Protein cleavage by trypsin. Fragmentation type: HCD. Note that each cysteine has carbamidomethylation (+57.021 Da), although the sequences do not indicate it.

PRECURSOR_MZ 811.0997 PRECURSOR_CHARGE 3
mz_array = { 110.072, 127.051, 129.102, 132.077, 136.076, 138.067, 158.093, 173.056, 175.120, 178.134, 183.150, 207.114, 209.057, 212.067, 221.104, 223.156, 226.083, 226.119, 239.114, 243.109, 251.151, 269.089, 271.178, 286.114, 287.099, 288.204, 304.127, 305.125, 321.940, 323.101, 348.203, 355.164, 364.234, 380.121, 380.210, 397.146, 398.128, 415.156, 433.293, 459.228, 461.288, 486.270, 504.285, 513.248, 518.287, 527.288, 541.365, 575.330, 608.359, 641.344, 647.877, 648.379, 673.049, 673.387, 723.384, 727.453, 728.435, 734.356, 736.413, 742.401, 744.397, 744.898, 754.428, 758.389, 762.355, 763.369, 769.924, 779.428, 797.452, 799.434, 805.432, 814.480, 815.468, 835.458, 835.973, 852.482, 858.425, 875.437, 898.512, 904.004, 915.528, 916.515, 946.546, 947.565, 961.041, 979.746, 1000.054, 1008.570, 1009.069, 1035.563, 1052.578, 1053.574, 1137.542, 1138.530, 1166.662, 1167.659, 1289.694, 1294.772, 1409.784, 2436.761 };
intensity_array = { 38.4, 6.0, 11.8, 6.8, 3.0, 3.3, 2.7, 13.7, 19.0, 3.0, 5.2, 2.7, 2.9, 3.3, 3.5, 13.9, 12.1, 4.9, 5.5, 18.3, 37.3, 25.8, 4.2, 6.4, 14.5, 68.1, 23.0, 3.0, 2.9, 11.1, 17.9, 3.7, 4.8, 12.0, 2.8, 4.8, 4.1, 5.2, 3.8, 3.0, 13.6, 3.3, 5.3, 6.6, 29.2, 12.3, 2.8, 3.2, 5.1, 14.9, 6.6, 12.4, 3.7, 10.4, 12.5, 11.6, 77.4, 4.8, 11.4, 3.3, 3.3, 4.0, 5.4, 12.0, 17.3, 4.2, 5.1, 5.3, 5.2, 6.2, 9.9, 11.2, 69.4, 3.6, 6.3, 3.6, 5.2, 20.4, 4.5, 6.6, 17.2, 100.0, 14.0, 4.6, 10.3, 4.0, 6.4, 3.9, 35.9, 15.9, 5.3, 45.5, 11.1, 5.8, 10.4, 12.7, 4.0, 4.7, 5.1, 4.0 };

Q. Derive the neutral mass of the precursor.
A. Taking the proton mass 1.00728 off the m/z and then multiplying by 3 gives 2430.277 Da.

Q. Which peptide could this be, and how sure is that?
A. GDNQPLHIFDKLHTSPLTQ[Deamidated]IR (high)

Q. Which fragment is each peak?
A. y1 = 175.120 | y2 = 288.204 | y4 = 518.287 | y6 = 728.435 | y7 = 815.468 | y8 = 916.515 | y9 = 1053.574 | y9²⁺ = 527.288 | y10 = 1166.662 | y11 = 1294.772 | y11²⁺ = 647.877 | y12 = 1409.784 | y14²⁺ = 835.458 | y15²⁺ = 904.004 | y17²⁺ = 1009.069 | b2 = 173.056 | b3 = 287.099 | b4 = 415.156 | b7 = 762.355 | b8 = 875.437 | b10 = 1137.542 | b13²⁺ = 758.389 | y1-NH3 = 158.093 | y2-NH3 = 271.178 | y7-H2O = 797.452 | y8-H2O = 898.512 | y9-H2O = 1035.563 | y13-H2O²⁺ = 769.924 | y17-H2O²⁺ = 1000.054 | b3-H2O = 269.089 | b4-H2O = 397.146 | b4-NH3 = 398.128 | b8-NH3 = 858.425 | a7 = 734.356 | precursor-NH3³⁺ = 805.432 | int. HT-H2O = 221.104 | int. LH-CO = 223.156 | int. QP = 226.119 | int. HT = 239.114 | int. NQ = 243.109 | int. LH = 251.151 | int. PLH = 348.203 | int. LHI = 364.234 | int. PLHI = 461.288 | int. IFDK = 504.285 | int. HIFD = 513.248 | int. PLHIF = 608.359 | int. PLHIFD = 723.384 | Imm-H = 110.072 | y10 13C = 1167.659